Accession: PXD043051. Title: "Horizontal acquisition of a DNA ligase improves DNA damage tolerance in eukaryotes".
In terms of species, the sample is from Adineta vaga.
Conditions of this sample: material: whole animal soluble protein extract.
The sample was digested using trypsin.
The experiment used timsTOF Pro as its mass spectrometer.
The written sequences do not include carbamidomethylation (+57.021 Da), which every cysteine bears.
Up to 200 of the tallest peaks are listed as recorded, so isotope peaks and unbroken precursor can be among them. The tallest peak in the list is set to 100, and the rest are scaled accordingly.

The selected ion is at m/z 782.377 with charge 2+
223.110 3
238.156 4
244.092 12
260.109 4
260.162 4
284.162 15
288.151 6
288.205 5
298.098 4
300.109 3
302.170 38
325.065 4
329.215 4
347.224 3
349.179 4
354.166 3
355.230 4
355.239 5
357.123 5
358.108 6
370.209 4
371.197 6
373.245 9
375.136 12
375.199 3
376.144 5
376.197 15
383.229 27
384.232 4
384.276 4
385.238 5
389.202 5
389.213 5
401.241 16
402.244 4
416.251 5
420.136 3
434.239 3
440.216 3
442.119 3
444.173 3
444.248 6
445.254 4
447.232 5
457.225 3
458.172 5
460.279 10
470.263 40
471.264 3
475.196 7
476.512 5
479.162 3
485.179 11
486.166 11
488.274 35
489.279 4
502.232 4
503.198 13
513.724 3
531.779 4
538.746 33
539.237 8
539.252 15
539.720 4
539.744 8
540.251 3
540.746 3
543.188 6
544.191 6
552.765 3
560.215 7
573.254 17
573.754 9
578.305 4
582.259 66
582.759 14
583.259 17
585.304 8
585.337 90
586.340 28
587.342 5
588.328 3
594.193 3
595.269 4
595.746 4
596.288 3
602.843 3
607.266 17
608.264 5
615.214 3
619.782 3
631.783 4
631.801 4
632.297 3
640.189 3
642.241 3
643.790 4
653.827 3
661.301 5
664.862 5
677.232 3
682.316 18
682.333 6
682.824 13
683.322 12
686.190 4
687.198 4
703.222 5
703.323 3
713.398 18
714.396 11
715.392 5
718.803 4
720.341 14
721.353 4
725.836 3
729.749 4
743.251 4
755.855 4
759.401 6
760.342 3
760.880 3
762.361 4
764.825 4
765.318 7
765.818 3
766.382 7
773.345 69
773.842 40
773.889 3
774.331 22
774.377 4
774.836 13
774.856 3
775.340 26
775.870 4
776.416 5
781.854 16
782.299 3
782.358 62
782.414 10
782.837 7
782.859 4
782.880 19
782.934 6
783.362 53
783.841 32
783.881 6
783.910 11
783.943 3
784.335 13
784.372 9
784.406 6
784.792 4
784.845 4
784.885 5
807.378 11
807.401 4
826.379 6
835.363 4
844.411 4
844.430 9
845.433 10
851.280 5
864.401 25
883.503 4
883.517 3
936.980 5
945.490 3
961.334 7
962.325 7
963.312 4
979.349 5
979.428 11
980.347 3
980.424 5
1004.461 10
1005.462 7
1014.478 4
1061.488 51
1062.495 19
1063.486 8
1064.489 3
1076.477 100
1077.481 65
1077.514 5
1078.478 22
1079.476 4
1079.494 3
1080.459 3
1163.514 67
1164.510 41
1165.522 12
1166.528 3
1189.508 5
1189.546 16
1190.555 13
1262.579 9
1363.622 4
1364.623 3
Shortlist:
  TVTVSPDGSLCASGGR, probability 99%
Mods: only the fixed ones
Chemical formula: C62H106N20O25S
Monoisotopic mass: 1562.7359 Da
Explained intensity: 46%
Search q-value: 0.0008
Residues the ladder does not order: T1-V2, S13-R16
Peak labels:
284.162,b3-H2O
302.170,b3
373.245,a4
376.197,y4
383.229,b4-H2O
384.232,b4-H2O 13C
401.241,b4
402.244,b4 13C
447.232,y5
460.279,a5
470.263,b5-H2O
471.264,b5-H2O 13C
488.274,b5
489.279,b5 13C
538.746,y11²⁺
539.252,y11²⁺ 13C
573.254,y12-H2O²⁺
573.754,y12-H2O²⁺ 13C
582.259,y12²⁺
582.759,y12²⁺ 13C
583.259,y12²⁺ 13C2
585.337,b6
586.340,b6 13C
587.342,b6 13C2
607.266,y6
608.264,y6 13C
631.801,y13²⁺
632.297,y13²⁺ 13C
682.316,y14²⁺
682.333,b7-H2O
703.323,y7-NH3
720.341,y7
807.378,y8
826.379,b9-H2O
844.411,b9
864.401,y9
979.428,y10
980.424,y10 13C
1076.477,y11
1077.481,y11 13C
1078.478,y11 13C2
1079.476,y11 13C3
1163.514,y12
1164.510,y12 13C
1165.522,y12 13C2
1166.528,y12 13C3
1262.579,y13
1363.622,y14
1364.623,y14 13C